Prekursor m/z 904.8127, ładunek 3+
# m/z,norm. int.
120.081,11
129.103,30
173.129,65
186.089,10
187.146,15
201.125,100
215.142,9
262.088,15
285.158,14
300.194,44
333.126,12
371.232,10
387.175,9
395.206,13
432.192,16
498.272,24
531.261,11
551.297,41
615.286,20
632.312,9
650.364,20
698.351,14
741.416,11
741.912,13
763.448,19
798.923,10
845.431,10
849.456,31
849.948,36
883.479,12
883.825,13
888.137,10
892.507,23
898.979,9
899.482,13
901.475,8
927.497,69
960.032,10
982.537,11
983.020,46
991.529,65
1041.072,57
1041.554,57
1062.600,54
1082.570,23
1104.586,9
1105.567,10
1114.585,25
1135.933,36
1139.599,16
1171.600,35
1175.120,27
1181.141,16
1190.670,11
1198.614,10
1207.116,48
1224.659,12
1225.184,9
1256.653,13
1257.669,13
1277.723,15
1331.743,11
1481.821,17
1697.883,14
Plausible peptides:
* SLVANM(ox)VQGVTDGFSKGLELVGVGYR (prob. 0.99)
Modifications: oxidation on M6 | Calculated mass: 2711.3953 Da | Error: +7.7 ppm | Share of listed intensity explained: 75% | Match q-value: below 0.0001 | Protein: Large ribosomal subunit protein uL6 (rplF, A0A8S0XAN4) | Protein's organism: Acididesulfobacillus acetoxydans
Peak annotations:
m/z 120.081: F immonium
m/z 173.129: a2
m/z 186.089: int AN
m/z 201.125: b2
m/z 262.088: int NM(ox)
m/z 285.158: int VAN
m/z 300.194: b3
m/z 333.126: int ANM(ox)
m/z 371.232: b4
m/z 395.206: y3
m/z 432.192: int VANM(ox)
m/z 551.297: y5
m/z 615.286: b6-NH3
m/z 632.312: b6
m/z 650.364: y6
m/z 741.416: y14^2
m/z 741.912: y14^2 iso1
m/z 763.448: y7
m/z 798.923: y15^2
m/z 845.431: b17-H2O^2
m/z 849.456: y16^2
m/z 883.479: p-CH4SO^3
m/z 892.507: y8
m/z 898.979: y17^2
m/z 899.482: y17^2 iso1
m/z 927.497: y18^2
m/z 982.537: y19-H2O^2
m/z 983.020: y19-NH3^2
m/z 991.529: y19^2
m/z 1041.072: y20^2
m/z 1062.600: y10
m/z 1105.567: y21-H2O^2
m/z 1114.585: y21^2
m/z 1139.599: y22-CH4SO^2
m/z 1171.600: y22^2
m/z 1175.120: y23-CH4SO^2
m/z 1198.614: y23-NH3^2
m/z 1207.116: y23^2
m/z 1224.659: y24-CH4SO^2
m/z 1256.653: y24^2
m/z 1277.723: y12
m/z 1481.821: y14
m/z 1697.883: y16

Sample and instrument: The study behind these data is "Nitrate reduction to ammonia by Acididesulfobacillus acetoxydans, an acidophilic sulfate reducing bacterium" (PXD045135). The sample was prepared from Acididesulfobacillus acetoxydans. Cleaved with trypsin. Fragment spectra were generated by HCD and measured on Orbitrap Exploris 480.